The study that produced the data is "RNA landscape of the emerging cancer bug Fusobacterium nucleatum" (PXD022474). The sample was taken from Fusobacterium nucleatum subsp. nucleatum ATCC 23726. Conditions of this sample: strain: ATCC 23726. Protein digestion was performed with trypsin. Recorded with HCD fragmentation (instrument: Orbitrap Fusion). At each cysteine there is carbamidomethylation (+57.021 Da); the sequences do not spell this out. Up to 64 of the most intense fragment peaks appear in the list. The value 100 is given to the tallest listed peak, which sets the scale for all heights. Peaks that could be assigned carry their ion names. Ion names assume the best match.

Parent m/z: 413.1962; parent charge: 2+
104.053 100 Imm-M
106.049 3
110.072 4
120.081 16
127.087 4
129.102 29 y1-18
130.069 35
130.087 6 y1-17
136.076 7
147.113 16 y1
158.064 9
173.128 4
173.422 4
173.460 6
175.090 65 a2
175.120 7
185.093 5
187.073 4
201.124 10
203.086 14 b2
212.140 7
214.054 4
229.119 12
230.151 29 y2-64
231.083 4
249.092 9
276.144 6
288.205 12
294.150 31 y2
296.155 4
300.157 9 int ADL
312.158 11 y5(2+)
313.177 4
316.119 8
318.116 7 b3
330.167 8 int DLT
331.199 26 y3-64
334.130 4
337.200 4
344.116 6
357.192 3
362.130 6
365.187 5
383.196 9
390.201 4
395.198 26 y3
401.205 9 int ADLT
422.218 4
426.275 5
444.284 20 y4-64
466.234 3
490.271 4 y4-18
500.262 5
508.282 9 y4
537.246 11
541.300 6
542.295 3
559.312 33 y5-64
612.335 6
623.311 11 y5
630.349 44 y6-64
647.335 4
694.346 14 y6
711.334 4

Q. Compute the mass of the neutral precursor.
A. The value is 824.378 Da, the product of (m/z − 1.00728) and 2.

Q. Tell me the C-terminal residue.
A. Residue: lysine (K).

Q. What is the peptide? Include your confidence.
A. MADLTM[Oxidation]K (very strong)